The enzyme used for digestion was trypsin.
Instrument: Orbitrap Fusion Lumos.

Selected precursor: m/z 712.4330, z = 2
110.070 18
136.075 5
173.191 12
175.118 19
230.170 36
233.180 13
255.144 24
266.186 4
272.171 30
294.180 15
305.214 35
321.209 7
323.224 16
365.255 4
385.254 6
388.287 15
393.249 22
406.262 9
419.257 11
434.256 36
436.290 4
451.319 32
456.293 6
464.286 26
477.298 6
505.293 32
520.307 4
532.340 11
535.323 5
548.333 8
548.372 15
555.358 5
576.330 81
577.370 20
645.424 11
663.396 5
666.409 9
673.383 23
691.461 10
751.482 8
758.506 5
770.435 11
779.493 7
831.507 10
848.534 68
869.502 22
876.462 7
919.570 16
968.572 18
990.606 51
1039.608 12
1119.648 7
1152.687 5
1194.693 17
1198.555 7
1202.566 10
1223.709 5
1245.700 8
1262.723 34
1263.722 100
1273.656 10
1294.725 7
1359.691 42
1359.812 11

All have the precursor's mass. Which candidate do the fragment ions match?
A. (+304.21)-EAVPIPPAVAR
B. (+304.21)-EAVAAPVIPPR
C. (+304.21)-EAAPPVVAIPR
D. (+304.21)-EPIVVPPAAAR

C
Count the b and y ions that match: 5 for A, 7 for B, 18 for C and 3 for D.

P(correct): 99%
Assignments: {"175.118": "y1", "255.144": "y2-NH3", "272.171": "y2", "294.180": "int(PPV)", "305.214": "whole tag", "385.254": "y3", "393.249": "int(PPVV)", "406.262": "a1", "434.256": "b1", "456.293": "y4", "464.286": "int(PPVVA)", "477.298": "a2", "505.293": "b2", "548.333": "a3", "555.358": "y5", "576.330": "b3", "577.370": "int(PPVVAI)", "673.383": "b4", "751.482": "y7", "770.435": "b5", "831.507": "y8-NH3", "848.534": "y8", "869.502": "b6", "919.570": "y9", "968.572": "b7", "990.606": "y10", "1039.608": "b8", "1152.687": "b9"}